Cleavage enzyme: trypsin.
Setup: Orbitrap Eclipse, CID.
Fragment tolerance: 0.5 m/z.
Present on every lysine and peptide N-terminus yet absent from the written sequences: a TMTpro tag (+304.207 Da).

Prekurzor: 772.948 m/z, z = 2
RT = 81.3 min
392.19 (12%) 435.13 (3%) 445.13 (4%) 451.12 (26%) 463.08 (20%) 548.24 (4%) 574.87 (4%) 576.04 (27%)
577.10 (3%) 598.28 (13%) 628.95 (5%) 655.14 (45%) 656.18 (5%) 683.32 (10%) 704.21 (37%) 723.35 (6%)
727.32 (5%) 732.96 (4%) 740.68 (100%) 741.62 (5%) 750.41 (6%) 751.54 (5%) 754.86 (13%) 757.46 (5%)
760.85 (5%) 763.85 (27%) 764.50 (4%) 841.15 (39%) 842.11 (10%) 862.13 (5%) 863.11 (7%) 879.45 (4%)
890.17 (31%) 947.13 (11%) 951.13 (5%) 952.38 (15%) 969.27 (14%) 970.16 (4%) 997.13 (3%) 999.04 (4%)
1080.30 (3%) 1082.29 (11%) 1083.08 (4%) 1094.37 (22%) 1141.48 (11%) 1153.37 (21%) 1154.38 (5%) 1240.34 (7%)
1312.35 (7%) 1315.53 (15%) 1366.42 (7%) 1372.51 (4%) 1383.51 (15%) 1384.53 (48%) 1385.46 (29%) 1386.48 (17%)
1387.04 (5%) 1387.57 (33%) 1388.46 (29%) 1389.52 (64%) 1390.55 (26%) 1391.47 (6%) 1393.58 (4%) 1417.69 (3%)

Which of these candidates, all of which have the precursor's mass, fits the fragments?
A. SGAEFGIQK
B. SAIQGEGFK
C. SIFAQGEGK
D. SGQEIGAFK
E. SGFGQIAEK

Best fit: B
Number of matched b and y ions: 5 for A, 14 for B, 6 for C, 7 for D and 6 for E.

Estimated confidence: secure
Peak labels: {"b1": 392.19, "a2": 435.13, "b2-H2O": 445.13, "y1": 451.12, "b2": 463.08, "a3": 548.24, "b3": 576.04, "y2": 598.28, "y3": 655.14, "y3+i": 656.18, "b4": 704.21, "parent-H2O²⁺": 763.85, "y5": 841.15, "y5+i": 842.11, "b6": 890.17, "b7": 947.13, "y6-NH3": 952.38, "y6": 969.27, "y6+i": 970.16, "y7": 1082.29, "b8": 1094.37, "y8": 1153.37, "y8+i": 1154.38}